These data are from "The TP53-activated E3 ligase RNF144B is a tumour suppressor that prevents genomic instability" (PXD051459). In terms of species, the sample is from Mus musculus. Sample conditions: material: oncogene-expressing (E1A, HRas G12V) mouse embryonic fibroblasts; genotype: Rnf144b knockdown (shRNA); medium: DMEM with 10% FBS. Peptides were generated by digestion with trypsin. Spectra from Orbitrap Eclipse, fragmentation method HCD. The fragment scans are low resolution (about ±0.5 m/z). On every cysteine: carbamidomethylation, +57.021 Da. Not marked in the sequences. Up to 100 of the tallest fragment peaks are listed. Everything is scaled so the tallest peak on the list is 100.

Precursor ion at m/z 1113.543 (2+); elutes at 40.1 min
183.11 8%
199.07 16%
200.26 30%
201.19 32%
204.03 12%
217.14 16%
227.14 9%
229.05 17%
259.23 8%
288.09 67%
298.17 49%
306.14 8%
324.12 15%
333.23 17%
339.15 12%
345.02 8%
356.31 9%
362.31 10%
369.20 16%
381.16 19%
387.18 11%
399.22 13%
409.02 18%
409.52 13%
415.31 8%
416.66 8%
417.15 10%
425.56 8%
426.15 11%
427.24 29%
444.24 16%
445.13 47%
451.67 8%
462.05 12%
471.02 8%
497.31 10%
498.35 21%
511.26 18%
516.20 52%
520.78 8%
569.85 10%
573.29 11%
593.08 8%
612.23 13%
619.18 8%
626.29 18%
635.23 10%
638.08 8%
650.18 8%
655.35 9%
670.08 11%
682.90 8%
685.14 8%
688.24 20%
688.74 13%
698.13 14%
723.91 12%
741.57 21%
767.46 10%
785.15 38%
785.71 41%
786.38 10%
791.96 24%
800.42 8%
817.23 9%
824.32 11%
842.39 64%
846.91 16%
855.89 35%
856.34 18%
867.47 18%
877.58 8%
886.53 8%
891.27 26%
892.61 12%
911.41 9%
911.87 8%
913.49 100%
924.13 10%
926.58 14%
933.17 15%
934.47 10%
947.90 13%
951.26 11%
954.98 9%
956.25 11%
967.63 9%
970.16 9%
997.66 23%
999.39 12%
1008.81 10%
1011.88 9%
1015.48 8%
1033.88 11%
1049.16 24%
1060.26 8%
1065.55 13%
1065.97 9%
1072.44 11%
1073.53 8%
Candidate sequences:
1. EVSEAKPEASLGDAGPPEESVK (prob. 99%)
Formula: C94H152N24O38
Explained intensity: 42%
Cleavages seen: 11 of 21
Precursor neutral mass: 2225.071 Da
Order taken from the database: S3-E4, P7-D13, P17-E18, S20-K22
Fragment assignments:
333.23: y3
462.05: y4
688.24: y6
785.15: y7
842.39: y8
913.49: y9
791.96: y16^2
855.89: y17^2
1049.16: y21^2
229.05: b2
445.13: b4
516.20: b5
444.24: y4-H2O
573.29: y5-H2O
298.17: b3-H2O
427.24: b4-H2O
626.29: b6-H2O
201.19: a2
288.09: a3
417.15: a4